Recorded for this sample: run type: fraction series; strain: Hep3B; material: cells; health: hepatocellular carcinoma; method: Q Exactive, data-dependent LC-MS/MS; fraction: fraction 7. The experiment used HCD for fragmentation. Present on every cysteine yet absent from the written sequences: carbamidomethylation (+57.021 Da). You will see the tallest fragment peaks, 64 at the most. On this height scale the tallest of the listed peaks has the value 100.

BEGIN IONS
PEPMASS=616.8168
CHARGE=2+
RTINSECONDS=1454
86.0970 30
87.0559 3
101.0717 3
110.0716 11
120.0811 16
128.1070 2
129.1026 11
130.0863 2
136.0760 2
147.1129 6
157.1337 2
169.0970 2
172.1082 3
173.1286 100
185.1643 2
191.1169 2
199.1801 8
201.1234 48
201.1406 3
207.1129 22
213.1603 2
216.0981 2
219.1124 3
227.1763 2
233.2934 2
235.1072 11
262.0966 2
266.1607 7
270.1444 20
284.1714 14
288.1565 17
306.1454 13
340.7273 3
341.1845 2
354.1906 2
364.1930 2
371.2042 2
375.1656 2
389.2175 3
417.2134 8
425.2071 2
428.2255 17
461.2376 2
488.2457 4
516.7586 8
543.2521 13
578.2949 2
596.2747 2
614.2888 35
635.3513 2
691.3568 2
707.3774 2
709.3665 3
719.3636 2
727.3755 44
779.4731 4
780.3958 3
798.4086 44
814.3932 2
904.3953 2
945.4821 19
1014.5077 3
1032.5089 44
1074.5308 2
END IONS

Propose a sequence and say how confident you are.
1. SLSFALADGSHK, 0.99

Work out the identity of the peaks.
86.10 immonium L/I, 110.07 immonium H, 120.08 immonium F, 129.10 y1-H2O, 130.09 y1-NH3, 147.11 y1, 173.13 a2, 191.12 int(FA-CO), 201.12 b2, 207.11 int(SF-CO), 219.11 int(FA), 235.11 int(SF), 266.16 y2-H2O, 270.14 b3-H2O, 284.17 y2, 288.16 b3, 306.15 int(SFA), 364.19 y7 2+, 371.20 y3, 417.21 b4-H2O, 428.23 y4, 488.25 b5-H2O, 516.76 y10 2+, 543.25 y5, 596.27 y6-H2O, 614.29 y6, 709.37 y7-H2O, 727.38 y7, 780.40 y8-H2O, 798.41 y8, 945.48 y9, 1014.51 y10-H2O, 1032.51 y10

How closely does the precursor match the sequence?
The expected m/z is 616.8171, making the error -0.5 ppm.